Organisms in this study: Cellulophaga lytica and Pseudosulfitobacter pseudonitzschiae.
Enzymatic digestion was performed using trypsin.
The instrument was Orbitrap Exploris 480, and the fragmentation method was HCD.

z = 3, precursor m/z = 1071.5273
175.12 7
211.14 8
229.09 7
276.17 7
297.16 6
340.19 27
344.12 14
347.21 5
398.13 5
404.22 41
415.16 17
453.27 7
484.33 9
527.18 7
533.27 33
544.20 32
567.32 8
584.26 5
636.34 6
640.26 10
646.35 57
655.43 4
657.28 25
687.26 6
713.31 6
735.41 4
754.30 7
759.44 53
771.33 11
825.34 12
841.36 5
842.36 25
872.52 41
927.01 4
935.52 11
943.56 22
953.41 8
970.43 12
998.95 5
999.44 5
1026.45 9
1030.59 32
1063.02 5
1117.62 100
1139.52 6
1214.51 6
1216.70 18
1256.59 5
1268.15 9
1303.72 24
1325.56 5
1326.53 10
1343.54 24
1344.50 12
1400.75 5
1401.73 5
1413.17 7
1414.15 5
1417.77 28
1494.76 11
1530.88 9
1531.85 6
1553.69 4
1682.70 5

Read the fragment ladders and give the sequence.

Converting the precursor at m/z 1071.5273 (3+) to neutral mass gives 3211.560 Da.

y ladder (C-terminus first), start = water + proton (19.018):
y1 175.12: +156.10 = R
y2 276.17: +101.05 = T
y3 347.21: +71.04 = A
y4 404.22: +57.01 = G
y5 533.27: +129.05 = E
y6 646.35: +113.08 = L/I
y7 759.44: +113.09 = L/I
y8 872.52: +113.08 = L/I
y9 943.56: +71.04 = A
y10 1030.59: +87.03 = S
y11 1117.62: +87.03 = S
y12 1216.70: +99.08 = V
y13 1303.72: +87.02 = S
y14 1417.77: +114.05 = N
From the final y ion to the full peptide (MH+): 1794.80 = a gap that this step does not resolve

b series, read from the N-terminus, beginning at a proton (1.007):
b2 229.09: +228.08 = maybe M + P, or N + N; order not shown
b3 344.12: +115.03 = D
b4 415.16: +71.04 = A
b5 544.20: +129.04 = E
b6 657.28: +113.08 = L/I
b7 771.33: +114.05 = N
b8 842.36: +71.03 = A
b9 970.43: +128.07 = Q
b11 1214.51: +244.08 = maybe D + E, or M(+15.99) + P; order not shown
b12 1343.54: +129.03 = E
b14 1553.69: +210.15 = maybe L/I + P; order not shown

b 1553.69 plus y 1417.77 differs from the neutral mass plus two protons by 242.11 = maybe E + L/I, or N + Q; order not shown

So far the sequence reads [228.08 Da]DAELNAQ[244.08 Da]E[210.15 Da][242.11 Da]NSVSSALLLEGATR, with masses in place of the unread parts. Read L as L or I.

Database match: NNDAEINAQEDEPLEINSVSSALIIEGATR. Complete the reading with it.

NN accounts for the 228.08 gap (calc. 228.086).
ED accounts for the 244.08 gap (calc. 244.070).
PL accounts for the 210.15 gap (calc. 210.137).
EI accounts for the 242.11 gap (calc. 242.127).
Total: 3211.548 Da calculated, 3211.560 Da from the precursor.

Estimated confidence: very high
Ion assignments:
175.12 → y1
211.14 → int(PL)
229.09 → b2
276.17 → y2
340.19 → int(EPL)
344.12 → b3
347.21 → y3
398.13 → b4-NH3
404.22 → y4
415.16 → b4
453.27 → int(PLEI)
527.18 → b5-NH3
533.27 → y5
544.20 → b5
567.32 → int(PLEIN)
640.26 → b6-NH3
646.35 → y6
657.28 → b6
754.30 → b7-NH3
759.44 → y7
771.33 → b7
825.34 → b8-NH3
842.36 → b8
872.52 → y8
927.01 → y18-NH3 2+
935.52 → y18 2+
943.56 → y9
953.41 → b9-NH3
970.43 → b9
1030.59 → y10
1117.62 → y11
1214.51 → b11
1216.70 → y12
1303.72 → y13
1326.53 → b12-NH3
1343.54 → b12
1400.75 → y14-NH3
1417.77 → y14
1530.88 → y15
1553.69 → b14
1682.70 → b15